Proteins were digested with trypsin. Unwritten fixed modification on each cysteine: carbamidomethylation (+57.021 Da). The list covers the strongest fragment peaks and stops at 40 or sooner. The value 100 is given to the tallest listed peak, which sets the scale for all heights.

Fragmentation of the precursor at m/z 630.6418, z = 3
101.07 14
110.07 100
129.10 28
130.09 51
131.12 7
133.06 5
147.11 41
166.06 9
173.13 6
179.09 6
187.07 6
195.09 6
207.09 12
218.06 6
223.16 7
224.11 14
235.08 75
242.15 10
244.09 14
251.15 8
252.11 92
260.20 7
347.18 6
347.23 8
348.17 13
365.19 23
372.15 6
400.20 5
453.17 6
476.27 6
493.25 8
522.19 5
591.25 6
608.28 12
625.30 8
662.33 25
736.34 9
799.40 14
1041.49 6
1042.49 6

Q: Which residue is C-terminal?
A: It is lysine (K).

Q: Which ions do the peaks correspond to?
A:
ion	m/z
y1 +K	147.11
y2 +I	260.20
y3 +S	347.23
y4 +E	476.27
y6 +GE	662.33
y7 +H	799.40
y7++	400.20
y9 +NQ	1041.49
b2 +NH	252.11
b3 +L	365.19
b4 +Q	493.25
b5 +D	608.28
b6 +Q	736.34
y1-H2O	129.10
y1-NH3	130.09
b2-NH3	235.08
b3-H2O	347.18
b3-NH3	348.17
b5-NH3	591.25
a2	224.11
internal-GE	187.07
internal-HG	195.09
internal-HL-CO	223.16
internal-LQ	242.15
internal-QD	244.09
internal-HL	251.15
internal-QDQ	372.15
internal-HGEE	453.17
imm Q	101.07
imm H	110.07
y9 isotope	1042.49

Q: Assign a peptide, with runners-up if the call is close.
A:
* NHLQDQLNQHGEESIK 99%

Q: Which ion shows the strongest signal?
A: m/z 110.07 is labelled imm H, which refers to the immonium ion of histidine.

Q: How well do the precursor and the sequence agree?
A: Taking 630.6415 as the calculated m/z, the error equals +0.4 ppm.

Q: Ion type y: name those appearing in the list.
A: y1, y2, y3, y4, y6, y7 and y9.

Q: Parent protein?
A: Lipoprotein(a) like 2, pseudogene (Lpal2, D3ZVB6), residues 59 to 74.